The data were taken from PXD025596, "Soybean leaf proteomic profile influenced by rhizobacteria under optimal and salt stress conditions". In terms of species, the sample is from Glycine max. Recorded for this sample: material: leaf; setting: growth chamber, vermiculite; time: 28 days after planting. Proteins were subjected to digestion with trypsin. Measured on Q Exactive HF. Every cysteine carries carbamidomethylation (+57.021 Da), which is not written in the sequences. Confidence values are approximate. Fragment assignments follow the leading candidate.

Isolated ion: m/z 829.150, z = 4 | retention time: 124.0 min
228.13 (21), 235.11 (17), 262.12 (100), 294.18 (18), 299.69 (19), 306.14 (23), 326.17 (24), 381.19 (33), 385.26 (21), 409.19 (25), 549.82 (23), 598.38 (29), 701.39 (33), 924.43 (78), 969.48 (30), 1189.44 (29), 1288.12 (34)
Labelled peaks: 385.26 is y3 | 598.38 is y5 | 299.69 is y5++ | 262.12 is b3 | 409.19 is b4 | 381.19 is a4
Peptide call: GFGFVTMSDETEMKDAVAALDGQSLDGRPIR [60%]; other [40%]